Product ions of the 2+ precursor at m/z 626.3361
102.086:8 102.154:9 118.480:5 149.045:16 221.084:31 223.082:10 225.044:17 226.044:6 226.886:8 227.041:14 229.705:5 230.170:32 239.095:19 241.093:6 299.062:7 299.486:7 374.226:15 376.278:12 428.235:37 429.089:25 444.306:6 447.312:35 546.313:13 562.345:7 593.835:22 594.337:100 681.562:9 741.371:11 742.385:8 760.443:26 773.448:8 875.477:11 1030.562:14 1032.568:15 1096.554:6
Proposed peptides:
1. (tmt)-M(ox)DPTDAK(tmt) [0.99]
Formula: C47[13C]8H92N10[15N]2O18S | Calculated monoisotopic mass: 1250.6582 Da | Error: -0.5 ppm | Explained intensity: 47% | Protein: Hsp90 co-chaperone Cdc37 (Cdc37, Q63692) | Location: 325-331 | Species: Rattus norvegicus | Precursor neutral mass: 1250.658 Da
Interpreted peaks:
- 594.34: prec-64^2
- 428.24: b(2)-64
- 447.31: y(2)
- 230.17: intact tag
- 760.44: y(5)
- 376.28: y(1)
- 875.48: y(6)
- 741.37: b(5)-64
- 562.35: y(3)

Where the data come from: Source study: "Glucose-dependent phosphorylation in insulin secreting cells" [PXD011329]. Origin (species): Rattus norvegicus. Experimental condition: strain: INS-1E; material: cell lysate; medium: Krebs-Ringer bicarbonate HEPES buffer; multiplexed conditions: high glucose 16.7 mM and low glucose 2.5 mM at 5, 30 and 60 min. Enzyme: trypsin. The instrument used was LTQ Orbitrap Elite.